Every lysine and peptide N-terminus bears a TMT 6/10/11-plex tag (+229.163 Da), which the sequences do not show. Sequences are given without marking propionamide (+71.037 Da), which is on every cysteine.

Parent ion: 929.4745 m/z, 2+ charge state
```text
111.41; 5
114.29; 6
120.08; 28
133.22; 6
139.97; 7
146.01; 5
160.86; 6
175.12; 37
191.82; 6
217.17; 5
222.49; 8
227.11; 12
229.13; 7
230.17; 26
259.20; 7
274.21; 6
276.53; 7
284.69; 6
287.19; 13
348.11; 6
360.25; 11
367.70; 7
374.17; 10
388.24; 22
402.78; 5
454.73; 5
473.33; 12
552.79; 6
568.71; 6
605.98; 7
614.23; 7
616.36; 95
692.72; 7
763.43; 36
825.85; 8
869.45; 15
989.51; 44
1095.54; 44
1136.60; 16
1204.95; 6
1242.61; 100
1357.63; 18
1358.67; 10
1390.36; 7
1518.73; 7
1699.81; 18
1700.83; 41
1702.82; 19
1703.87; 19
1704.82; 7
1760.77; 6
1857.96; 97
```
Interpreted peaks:
175.12	y1
869.45	y7
1095.54	y9
1242.61	y10
1357.63	y11
287.19	b1
388.24	b2
616.36	b4
763.43	b5
989.51	b7
1136.60	b8
229.13	y2-NH3
259.20	a1
360.25	a2
473.33	a3
1857.96	prec
227.11	int. PE
374.17	int. FPE
120.08	immonium F
230.17	intact tag
Possible peptides:
  GTIDFPEFLTMMAR, high
Modifications: only the fixed ones
Formula: C81[13C]4H133N18[15N]O23S2
Share of listed intensity explained: 70%
Neutral mass: 1856.934 Da
Termini: one end was not made by the enzyme
Residues whose order the peaks leave open: P6-E7, L9-A13

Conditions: The origin of the sample is Mus musculus. Recorded for this sample: material: brain myelin; mixed conditions: wild type and FA2H knockout at 6, 13 and 17 months. The digest was prepared with trypsin. The spectra were recorded on LTQ Orbitrap Velos. Note that fragments of known charge are reported as if singly charged.